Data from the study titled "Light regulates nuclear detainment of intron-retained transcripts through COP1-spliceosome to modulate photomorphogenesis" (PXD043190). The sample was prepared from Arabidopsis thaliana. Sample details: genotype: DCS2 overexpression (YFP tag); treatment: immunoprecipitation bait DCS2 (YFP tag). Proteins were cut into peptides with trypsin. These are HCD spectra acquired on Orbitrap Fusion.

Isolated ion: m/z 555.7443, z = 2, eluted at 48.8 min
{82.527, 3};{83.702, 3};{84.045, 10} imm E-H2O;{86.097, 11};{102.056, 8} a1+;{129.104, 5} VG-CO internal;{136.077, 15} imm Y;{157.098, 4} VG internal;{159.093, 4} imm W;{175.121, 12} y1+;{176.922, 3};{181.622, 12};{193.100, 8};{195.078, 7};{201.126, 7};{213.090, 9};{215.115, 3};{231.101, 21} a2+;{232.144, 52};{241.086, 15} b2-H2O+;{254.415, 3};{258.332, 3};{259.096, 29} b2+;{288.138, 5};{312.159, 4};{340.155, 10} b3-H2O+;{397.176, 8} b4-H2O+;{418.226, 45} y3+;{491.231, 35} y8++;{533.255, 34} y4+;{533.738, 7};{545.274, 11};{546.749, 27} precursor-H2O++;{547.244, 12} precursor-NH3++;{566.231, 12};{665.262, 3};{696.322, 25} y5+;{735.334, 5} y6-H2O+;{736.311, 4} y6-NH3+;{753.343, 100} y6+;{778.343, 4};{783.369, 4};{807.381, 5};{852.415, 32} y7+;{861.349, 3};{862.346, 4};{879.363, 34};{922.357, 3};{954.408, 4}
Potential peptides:
1. EEVGYDGWR (98%)
PTMs: none; Formula: C49H67N13O17; Calculated mass: 1109.4778 Da; Precursor mass error: -3.4 ppm; Share of listed intensity explained: 67%; Backbone bonds with an ion: 7 of 8; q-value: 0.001; Cleavage: one end was not made by the enzyme; Stretches of unproven order: G7-W8